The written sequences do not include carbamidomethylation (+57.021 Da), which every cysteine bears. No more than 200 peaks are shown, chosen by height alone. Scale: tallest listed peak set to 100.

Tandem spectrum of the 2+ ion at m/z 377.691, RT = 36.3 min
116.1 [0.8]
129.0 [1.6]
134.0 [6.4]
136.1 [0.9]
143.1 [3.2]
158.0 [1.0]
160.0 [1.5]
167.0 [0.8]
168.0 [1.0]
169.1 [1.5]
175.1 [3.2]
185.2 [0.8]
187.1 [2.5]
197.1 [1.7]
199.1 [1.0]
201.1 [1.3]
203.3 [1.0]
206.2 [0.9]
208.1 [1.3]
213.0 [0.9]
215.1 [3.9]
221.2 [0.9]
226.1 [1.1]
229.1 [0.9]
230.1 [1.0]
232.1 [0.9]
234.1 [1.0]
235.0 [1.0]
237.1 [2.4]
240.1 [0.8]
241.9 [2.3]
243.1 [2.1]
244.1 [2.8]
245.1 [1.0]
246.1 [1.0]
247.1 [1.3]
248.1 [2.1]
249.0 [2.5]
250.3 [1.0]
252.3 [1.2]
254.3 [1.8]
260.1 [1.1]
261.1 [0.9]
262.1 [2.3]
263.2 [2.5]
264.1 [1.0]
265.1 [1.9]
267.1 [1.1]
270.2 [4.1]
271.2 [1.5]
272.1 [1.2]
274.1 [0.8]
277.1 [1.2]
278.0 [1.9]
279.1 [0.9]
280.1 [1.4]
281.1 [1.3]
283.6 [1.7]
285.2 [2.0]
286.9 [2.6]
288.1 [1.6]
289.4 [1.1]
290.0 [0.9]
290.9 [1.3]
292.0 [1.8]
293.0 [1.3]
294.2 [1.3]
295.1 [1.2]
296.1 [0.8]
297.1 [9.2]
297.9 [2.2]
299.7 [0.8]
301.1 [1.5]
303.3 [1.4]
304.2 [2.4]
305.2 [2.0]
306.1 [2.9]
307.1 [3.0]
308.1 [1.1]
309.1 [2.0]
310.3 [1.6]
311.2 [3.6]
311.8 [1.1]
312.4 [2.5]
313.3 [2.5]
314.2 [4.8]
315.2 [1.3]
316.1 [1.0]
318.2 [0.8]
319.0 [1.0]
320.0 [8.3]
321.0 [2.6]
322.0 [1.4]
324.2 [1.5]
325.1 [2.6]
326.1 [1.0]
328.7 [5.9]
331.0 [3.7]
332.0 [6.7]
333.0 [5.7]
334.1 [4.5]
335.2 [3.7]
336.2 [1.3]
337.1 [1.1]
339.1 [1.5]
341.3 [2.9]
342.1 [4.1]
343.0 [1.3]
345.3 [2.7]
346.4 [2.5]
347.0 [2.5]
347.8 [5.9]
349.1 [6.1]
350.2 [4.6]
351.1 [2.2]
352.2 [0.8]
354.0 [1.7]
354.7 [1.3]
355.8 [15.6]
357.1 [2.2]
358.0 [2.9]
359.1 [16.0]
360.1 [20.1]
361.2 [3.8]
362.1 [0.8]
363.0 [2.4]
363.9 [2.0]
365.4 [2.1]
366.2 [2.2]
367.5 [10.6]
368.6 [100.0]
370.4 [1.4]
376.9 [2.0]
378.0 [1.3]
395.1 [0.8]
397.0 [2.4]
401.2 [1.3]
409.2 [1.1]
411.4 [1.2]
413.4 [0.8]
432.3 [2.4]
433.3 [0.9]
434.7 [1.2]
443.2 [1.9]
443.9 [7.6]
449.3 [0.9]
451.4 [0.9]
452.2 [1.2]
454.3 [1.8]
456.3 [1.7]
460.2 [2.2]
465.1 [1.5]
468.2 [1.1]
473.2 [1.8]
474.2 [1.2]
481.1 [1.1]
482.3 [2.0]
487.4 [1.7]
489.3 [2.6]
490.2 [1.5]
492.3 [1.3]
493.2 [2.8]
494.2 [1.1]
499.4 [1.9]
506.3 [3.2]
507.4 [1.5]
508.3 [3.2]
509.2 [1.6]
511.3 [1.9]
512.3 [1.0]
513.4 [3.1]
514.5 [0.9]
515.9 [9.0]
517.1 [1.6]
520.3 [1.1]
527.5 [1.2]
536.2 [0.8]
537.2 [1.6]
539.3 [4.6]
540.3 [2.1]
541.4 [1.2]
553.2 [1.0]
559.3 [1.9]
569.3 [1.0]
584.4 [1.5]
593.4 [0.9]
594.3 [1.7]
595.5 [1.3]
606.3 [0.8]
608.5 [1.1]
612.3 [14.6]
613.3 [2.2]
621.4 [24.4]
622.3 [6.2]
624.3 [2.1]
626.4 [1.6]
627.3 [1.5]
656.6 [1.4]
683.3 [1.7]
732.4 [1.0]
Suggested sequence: AAVHELD 40%; else AAVHEID 40%
Mass alone cannot separate the I and L versions.
Neutral mass: 753.367 Da
Annotation, taking the likeliest candidate: 134.0 (y1) | 612.3 (y5) | 143.1 (b2) | 508.3 (b5) | 621.4 (b6) | 359.1 (y3-NH3) | 368.6 (precursor-H2O 2+) | 613.3 (y5 M+1) | 622.3 (b6 M+1)

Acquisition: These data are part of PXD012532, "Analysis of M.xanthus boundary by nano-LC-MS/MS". Sample from Myxococcus xanthus DK 1622. Conditions of this sample: strain: DK1622; material: colony cells from interaction zone; medium: CTT agar (1.5%); pairing: wild type with wild type (non-boundary); genotype: wild type. Protein digestion was performed with trypsin. Setup: LTQ Orbitrap Velos, CID. Fragment masses are of low resolution, good to about 0.5 m/z.